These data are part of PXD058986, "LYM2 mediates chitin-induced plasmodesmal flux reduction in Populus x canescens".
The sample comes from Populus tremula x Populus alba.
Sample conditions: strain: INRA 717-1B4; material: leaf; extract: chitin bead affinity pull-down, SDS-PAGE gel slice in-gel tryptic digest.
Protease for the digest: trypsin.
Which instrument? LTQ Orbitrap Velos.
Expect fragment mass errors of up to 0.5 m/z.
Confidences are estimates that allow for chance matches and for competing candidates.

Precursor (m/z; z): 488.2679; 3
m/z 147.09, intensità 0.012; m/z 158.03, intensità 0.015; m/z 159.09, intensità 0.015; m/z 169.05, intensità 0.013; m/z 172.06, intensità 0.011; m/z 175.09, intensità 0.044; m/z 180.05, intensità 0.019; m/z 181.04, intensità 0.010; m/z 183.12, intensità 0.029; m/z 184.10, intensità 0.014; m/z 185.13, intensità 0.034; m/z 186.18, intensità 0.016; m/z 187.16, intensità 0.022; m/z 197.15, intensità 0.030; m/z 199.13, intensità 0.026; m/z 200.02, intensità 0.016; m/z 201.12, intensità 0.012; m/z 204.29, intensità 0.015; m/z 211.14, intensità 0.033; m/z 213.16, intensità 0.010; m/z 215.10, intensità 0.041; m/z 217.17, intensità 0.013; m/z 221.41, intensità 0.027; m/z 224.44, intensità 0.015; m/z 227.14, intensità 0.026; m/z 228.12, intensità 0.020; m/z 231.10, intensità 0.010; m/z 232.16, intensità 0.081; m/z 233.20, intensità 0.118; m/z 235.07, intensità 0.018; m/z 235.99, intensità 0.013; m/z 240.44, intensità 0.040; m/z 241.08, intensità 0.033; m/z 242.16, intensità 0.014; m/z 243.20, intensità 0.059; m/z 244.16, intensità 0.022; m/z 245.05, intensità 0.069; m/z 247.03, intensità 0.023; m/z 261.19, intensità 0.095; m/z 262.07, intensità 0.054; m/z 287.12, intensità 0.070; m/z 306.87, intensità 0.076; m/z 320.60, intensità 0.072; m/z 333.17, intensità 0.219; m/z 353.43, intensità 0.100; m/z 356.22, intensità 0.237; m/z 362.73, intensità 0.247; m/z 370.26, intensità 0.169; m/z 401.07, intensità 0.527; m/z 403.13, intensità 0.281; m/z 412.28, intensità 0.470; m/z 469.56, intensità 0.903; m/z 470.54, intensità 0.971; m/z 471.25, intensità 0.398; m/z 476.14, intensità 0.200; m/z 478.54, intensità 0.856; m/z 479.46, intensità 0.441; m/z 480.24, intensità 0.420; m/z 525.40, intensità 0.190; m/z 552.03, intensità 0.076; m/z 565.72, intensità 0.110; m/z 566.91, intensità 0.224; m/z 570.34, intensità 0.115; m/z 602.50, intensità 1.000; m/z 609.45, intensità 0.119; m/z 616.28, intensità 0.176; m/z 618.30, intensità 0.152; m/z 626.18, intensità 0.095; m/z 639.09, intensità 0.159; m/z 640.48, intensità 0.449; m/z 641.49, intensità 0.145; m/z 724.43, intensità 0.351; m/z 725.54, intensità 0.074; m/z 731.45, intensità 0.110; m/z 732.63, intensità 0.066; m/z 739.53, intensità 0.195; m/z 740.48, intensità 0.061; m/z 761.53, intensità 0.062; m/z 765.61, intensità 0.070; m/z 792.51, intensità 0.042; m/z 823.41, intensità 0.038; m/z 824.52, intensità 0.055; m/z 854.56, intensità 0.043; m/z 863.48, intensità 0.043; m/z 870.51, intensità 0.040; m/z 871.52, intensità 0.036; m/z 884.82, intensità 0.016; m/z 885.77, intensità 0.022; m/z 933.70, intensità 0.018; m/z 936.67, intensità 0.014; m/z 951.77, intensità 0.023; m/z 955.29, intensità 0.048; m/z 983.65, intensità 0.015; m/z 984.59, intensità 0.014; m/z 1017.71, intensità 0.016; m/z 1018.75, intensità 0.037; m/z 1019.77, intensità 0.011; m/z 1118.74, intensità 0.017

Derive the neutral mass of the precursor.
1461.782 Da, calculated as (m/z − 1.00728) × 3.

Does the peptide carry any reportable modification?
Negative.

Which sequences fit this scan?
GKEVLIVDEFTGR (confidence 0.99)

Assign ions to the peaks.
175.09 (y1), 232.16 (y2), 333.17 (y3), 609.45 (y5), 724.43 (y6), 362.73 (y6^2+), 823.41 (y7), 412.28 (y7^2+), 525.40 (y9^2+), 640.48 (b6), 739.53 (b7), 370.26 (b7^2+), 854.56 (b8), 616.28 (b11^2+), 641.49 (b6 13C), 725.54 (y6 13C), 740.48 (b7 13C)

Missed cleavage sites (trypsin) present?
Total missed: 1 (after K2).

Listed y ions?
y1, y2, y3, y5, y6, y7 and y9.

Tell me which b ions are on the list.
b6, b7, b8 and b11.

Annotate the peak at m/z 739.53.
m/z 739.53 is identified as b7, representing the first 7 residues (GKEVLIV), charge 1+.